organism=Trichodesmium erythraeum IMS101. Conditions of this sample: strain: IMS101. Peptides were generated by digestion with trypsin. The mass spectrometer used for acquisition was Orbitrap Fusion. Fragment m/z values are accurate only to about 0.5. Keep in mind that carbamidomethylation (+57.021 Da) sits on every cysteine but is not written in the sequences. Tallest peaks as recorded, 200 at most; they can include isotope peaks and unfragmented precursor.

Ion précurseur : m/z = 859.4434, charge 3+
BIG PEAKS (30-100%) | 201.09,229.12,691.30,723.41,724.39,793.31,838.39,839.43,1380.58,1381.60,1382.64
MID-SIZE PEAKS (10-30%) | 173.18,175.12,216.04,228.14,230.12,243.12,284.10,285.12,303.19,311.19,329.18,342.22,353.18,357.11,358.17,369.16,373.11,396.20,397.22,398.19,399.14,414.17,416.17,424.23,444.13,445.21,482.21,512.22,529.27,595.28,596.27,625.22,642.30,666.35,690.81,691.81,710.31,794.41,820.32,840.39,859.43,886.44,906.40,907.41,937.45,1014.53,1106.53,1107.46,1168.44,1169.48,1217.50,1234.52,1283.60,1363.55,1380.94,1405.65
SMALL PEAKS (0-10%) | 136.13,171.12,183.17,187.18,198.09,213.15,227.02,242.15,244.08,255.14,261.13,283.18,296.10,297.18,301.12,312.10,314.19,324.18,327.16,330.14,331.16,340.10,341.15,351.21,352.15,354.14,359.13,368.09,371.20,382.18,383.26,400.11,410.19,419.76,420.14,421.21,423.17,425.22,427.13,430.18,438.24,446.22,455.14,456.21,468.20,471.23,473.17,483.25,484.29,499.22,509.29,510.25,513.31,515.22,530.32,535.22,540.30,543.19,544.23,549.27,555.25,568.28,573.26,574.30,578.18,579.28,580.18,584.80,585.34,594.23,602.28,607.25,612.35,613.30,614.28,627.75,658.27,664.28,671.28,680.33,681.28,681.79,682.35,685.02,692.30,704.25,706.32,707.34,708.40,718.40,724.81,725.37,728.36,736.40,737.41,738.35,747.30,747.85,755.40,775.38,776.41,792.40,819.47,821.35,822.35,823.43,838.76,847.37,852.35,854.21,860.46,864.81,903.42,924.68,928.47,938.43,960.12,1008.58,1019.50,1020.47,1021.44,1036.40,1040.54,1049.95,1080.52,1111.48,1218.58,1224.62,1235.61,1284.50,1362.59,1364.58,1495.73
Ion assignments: 175.12 = y1 +R; 303.19 = y2 +Q; 416.17 = y3 +I; 529.27 = y4 +L; 666.35 = y5 +H; 723.41 = y6 +G; 838.39 = y7 +N(deam); 419.76 = y7^2; 937.45 = y8 +V; 1008.58 = y9 +A; 1168.44 = y10 +C; 1283.60 = y11 +D; 1380.58 = y12 +P; 691.30 = y12^2; 747.85 = y13^2 +I; 229.12 = b2 +DL; 342.22 = b3 +L; 471.23 = b4 +E; 755.40 = b7 +NGI; 285.12 = y2-H2O; 399.14 = y3-NH3; 512.22 = y4-NH3; 706.32 = y6-NH3; 324.18 = b3-H2O; 625.22 = b6-NH3; 201.09 = a2; 314.19 = a3; 642.30 = b6 or y11^2; 820.32 = b15^2 or y7-H2O; 530.32 = y4 isotope; 724.39 = y6 isotope; 938.43 = y8 isotope; 1284.50 = y11 isotope
Rank 1: DLLENGILNTIPDCAVN(deam)GHLIQR
Estimated confidence: highly likely
Other contenders: none close
Modified residues: deamidation on N17 | Precursor error: +0.8 ppm | Matched intensity: 31% | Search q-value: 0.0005 | Order not fixed by the main ion series: D1-L2, N5-I7, L8-T10